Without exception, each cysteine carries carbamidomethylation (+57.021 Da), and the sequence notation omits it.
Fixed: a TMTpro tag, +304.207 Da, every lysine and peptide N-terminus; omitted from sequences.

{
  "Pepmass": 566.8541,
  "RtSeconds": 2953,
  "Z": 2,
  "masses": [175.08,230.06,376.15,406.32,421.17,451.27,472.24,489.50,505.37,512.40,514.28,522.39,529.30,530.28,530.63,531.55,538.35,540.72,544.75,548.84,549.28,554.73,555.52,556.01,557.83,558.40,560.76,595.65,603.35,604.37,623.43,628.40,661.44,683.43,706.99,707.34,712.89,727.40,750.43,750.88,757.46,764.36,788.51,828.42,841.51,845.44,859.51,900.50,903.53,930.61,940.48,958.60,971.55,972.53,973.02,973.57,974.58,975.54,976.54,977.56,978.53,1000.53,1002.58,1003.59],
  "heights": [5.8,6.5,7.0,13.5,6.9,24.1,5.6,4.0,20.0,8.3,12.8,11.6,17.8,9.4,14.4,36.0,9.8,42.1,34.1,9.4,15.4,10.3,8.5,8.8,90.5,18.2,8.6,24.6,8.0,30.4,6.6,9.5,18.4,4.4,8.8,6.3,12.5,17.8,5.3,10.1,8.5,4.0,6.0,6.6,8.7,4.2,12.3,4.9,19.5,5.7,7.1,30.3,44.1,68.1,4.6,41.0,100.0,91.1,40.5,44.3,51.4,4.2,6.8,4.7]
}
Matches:
#1 TVVGPTVR, high, 99%
Modified residues: only the fixed ones; Chemical formula: C44[13C]7H90N12[15N]2O14; Error: -0.0 ppm; Backbone bonds with an ion: 6 of 7; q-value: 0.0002; Order taken from the database: P5-T6
Peak assignments:
* 175.08 = y1
* 406.32 = b1
* 472.24 = y4
* 505.37 = b2
* 529.30 = y5
* 557.83 = precursor-H2O(2+)
* 604.37 = b3
* 628.40 = y6
* 661.44 = b4
* 727.40 = y7
* 841.51 = b6-H2O
* 859.51 = b6
* 930.61 = a7
* 940.48 = b7-H2O
* 958.60 = b7

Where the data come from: Organism of origin: Streptomyces formicae. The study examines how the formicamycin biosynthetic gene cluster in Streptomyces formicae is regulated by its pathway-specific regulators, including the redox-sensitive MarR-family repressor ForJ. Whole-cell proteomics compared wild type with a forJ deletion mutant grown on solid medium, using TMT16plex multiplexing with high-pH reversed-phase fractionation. Conditions of this sample: material: whole-cell biomass; medium: SFM agar; time: 5 days growth. The digest was prepared with trypsin. Note that the data were acquired on Orbitrap Eclipse with CID fragmentation. Fragments were measured at unit resolution, so match them within 0.5 m/z.